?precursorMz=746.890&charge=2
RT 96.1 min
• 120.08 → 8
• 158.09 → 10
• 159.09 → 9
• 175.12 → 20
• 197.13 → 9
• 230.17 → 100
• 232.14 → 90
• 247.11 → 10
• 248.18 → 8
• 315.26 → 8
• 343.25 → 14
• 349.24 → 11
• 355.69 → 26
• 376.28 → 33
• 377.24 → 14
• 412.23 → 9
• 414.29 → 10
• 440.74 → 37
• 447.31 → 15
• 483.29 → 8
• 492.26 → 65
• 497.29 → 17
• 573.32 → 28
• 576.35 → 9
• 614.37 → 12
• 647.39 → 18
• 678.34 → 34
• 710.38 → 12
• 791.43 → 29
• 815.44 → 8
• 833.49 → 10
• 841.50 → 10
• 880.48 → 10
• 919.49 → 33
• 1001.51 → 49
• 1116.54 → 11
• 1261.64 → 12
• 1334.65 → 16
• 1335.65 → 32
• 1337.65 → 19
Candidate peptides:
#1 [TMT6plex]-FDWLQINDGR	99%
Formula: C65[13C]4H102N17[15N]O19
Intensity explained: 57%
Cleavages seen: 7 of 9
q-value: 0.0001
Precursor neutral mass: 1491.765 Da
Order not shown by the fragments: I6-D8
Peaks accounted for:
• 120.08 → 8 [imm(F)]
• 158.09 → 10 [y(1)-NH3+]
• 159.09 → 9 [imm(W)]
• 175.12 → 20 [y(1)+]
• 197.13 → 9 [?]
• 230.17 → 100 [tag ion]
• 232.14 → 90 [y(2)+]
• 247.11 → 10 [?]
• 248.18 → 8 [?]
• 315.26 → 8 [?]
• 343.25 → 14 [?]
• 349.24 → 11 [a(1)+]
• 355.69 → 26 [?]
• 376.28 → 33 [?]
• 377.24 → 14 [b(1)+]
• 412.23 → 9 [?]
• 414.29 → 10 [?]
• 440.74 → 37 [?]
• 447.31 → 15 [?]
• 483.29 → 8 [?]
• 492.26 → 65 [b(2)+]
• 497.29 → 17 [?]
• 573.32 → 28 [?]
• 576.35 → 9 [?]
• 614.37 → 12 [?]
• 647.39 → 18 [?]
• 678.34 → 34 [b(3)+]
• 710.38 → 12 [?]
• 791.43 → 29 [b(4)+]
• 815.44 → 8 [y(7)+]
• 833.49 → 10 [?]
• 841.50 → 10 [?]
• 880.48 → 10 [?]
• 919.49 → 33 [b(5)+]
• 1001.51 → 49 [y(8)+]
• 1116.54 → 11 [y(9)+]
• 1261.64 → 12 [b(8)+]
• 1334.65 → 16 [?]
• 1335.65 → 32 [?]
• 1337.65 → 19 [?]

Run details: The sample is from Drosophila melanogaster. Sample conditions: run type: fraction series; strain: w1118; material: thorax (skeletal muscle), male; mixed conditions: age 1 week and 8 weeks; fraction: 6. Protease for the digest: trypsin. The instrument was Orbitrap Fusion, and the fragmentation method was HCD.